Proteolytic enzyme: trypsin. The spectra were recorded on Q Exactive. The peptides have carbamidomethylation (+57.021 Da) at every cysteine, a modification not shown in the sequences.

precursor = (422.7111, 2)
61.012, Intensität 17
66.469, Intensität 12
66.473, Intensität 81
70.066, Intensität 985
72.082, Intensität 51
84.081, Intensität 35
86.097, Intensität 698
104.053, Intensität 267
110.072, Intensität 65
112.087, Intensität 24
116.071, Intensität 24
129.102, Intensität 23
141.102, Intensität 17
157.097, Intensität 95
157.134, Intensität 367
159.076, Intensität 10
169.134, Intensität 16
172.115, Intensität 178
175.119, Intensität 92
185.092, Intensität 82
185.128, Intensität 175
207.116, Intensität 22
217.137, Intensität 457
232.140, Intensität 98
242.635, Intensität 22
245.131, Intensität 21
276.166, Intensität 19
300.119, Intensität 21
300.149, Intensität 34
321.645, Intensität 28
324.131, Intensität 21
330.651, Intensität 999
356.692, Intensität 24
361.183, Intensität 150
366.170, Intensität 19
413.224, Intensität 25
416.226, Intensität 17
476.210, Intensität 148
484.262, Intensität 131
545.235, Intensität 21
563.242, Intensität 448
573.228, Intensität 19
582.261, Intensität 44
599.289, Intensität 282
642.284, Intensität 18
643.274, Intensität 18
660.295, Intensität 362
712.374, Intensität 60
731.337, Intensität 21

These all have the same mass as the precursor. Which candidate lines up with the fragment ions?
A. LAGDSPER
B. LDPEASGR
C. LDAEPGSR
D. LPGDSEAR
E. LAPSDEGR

Result: E, LAPSDEGR. Matched b and y fragment ions: 6 for A, 4 for B, 4 for C, 3 for D and 10 for E.

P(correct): 0.99
Fragment assignments:
* 70.066 = imm(P)
* 86.097 = imm(L/I)
* 112.087 = imm(R-NH3)
* 157.097 = int PS-CO
* 157.134 = a2
* 175.119 = y1
* 185.092 = int PS
* 185.128 = b2
* 232.140 = y2
* 300.119 = int PSD
* 321.645 = y6-H2O^2
* 330.651 = y6^2
* 361.183 = y3
* 366.170 = y7^2
* 476.210 = y4
* 545.235 = y5-H2O
* 563.242 = y5
* 642.284 = y6-H2O
* 643.274 = y6-NH3
* 660.295 = y6
* 731.337 = y7